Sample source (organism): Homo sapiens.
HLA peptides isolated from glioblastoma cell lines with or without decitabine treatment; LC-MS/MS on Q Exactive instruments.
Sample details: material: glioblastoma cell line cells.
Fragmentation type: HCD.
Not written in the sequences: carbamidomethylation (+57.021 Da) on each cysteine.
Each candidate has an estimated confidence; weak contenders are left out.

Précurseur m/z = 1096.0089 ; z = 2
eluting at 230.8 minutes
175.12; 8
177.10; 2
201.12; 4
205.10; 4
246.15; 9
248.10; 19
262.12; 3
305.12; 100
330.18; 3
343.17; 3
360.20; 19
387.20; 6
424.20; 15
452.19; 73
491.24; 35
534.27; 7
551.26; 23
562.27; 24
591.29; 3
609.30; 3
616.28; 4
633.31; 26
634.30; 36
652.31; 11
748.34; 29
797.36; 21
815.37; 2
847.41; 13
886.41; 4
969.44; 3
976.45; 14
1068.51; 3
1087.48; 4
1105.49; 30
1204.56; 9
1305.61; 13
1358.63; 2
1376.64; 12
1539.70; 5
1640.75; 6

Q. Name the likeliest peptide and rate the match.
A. (carb)-GFGFVTYATVEEVDAAMNAR
Match probability: 0.99

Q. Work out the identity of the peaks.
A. {"y1": 175.12, "y2": 246.15, "y3": 360.20, "y4": 491.24, "y5": 562.27, "y6": 633.31, "y7": 748.34, "y8": 847.41, "y9": 976.45, "y10": 1105.49, "y11": 1204.56, "y12": 1305.61, "y13": 1376.64, "y14": 1539.70, "y15": 1640.75, "b2": 248.10, "b3": 305.12, "b4": 452.19, "b5": 551.26, "b6": 652.31, "b7": 815.37, "b8": 886.41, "y3-NH3": 343.17, "y6-NH3": 616.28, "y13-H2O": 1358.63, "b6-H2O": 634.30, "b7-H2O": 797.36, "b9-H2O": 969.44, "b10-H2O": 1068.51, "a4": 424.20, "internal FG-CO": 177.10, "internal VT": 201.12, "internal FG": 205.10}

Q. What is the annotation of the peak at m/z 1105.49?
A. Peak m/z 1105.49 -> y10: the last 10 residues (EEVDAAMNAR), charge 1+.

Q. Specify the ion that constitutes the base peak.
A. m/z 305.12: b3, the first 3 residues (GFG), charge 1+.